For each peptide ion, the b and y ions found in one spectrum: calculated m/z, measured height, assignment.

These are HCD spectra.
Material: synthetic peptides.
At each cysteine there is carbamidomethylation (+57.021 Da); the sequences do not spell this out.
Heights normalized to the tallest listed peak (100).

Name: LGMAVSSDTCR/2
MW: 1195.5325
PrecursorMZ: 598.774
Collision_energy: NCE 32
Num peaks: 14
171.113 9 b2
175.119 8 y1
302.153 24 b3
335.150 2 y2
373.190 16 b4
436.197 17 y3
472.259 4 b5
551.224 5 y4
638.256 19 y5
725.288 100 y6
824.357 53 y7
895.394 44 y8
1026.434 5 y9
1083.456 15 y10

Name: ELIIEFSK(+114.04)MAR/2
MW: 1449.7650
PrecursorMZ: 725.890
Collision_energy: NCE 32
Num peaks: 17
175.119 8 y1
243.134 67 b2
246.156 5 y2
356.218 30 b3
377.197 6 y3
427.221 2 y6^2
469.302 4 b4
491.742 2 y7^2
548.284 6 y8^2
598.345 2 b5
604.826 2 y9^2
619.334 9 y4
706.366 28 y5
853.435 59 y6
982.477 100 y7
1095.562 87 y8
1208.646 21 y9

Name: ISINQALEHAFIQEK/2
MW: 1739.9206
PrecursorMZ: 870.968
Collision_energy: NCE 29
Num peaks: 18
147.113 44 y1
201.123 56 b2
276.155 28 y2
404.214 58 y3
517.298 24 y4
664.366 55 y5
714.367 88 y12^2
735.404 52 y6
770.910 81 y13^2
814.426 26 y14^2
872.462 100 y7
1001.505 76 y8
1077.569 25 b10
1114.589 59 y9
1185.626 98 y10
1224.637 24 b11
1337.721 53 b12
1427.728 20 y12

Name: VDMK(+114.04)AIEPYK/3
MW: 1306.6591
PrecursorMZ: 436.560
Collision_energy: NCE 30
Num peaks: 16
147.113 27 y1
204.118 7 y3^2
215.103 26 b2
294.644 3 b4^2
310.176 32 y2
346.143 3 b3
407.229 100 y3
481.769 13 y7^2
536.271 27 y4
547.289 7 y8^2
588.281 4 b4
649.356 22 y5
659.318 17 b5
720.393 46 y6
772.402 5 b6
962.531 9 y7

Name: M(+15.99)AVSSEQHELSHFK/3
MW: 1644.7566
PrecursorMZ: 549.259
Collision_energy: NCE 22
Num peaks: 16
147.113 3 y1
219.080 29 b2
294.181 3 y2
318.148 29 b3
443.690 2 b8^2
449.233 3 y7^2
508.211 3 b9^2
518.272 3 y4
577.783 2 y9^2
621.299 13 y10^2
631.356 3 y5
664.815 100 y11^2
676.799 3 b12^2
714.349 83 y12^2
749.868 17 y13^2
760.399 3 y6

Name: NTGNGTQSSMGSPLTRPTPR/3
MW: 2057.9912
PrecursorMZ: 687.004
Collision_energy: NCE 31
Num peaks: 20
175.119 5 y1
216.098 37 b2
272.172 2 y2
273.119 6 b3
387.162 3 b4
444.184 2 b5
469.283 9 y8^2
470.272 8 y4
512.799 5 y9^2
541.309 24 y10^2
545.231 3 b6
606.830 20 y11^2
650.346 49 y12^2
693.862 100 y13^2
757.891 58 y14^2
808.415 30 y15^2
836.925 67 y16^2
893.947 36 y17^2
922.458 100 y18^2
972.981 4 y19^2

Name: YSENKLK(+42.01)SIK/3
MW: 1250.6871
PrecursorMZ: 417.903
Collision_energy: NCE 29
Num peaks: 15
147.113 49 y1
251.103 6 b2
260.197 8 y2
315.713 1 y5^2
347.229 15 y3
379.760 6 y6^2
436.782 26 y7^2
501.303 11 y8^2
517.334 28 y4
544.819 100 y9^2
553.298 5 b9^2
630.419 28 y5
735.367 1 b6
758.513 12 y6
872.556 13 y7

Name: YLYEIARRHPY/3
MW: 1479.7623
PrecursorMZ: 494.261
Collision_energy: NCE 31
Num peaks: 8
277.155 4 b2
279.134 6 y2
400.220 1 y6^2
416.193 1 y3
456.762 5 y7^2
521.283 14 y8^2
602.815 100 y9^2
659.357 44 y10^2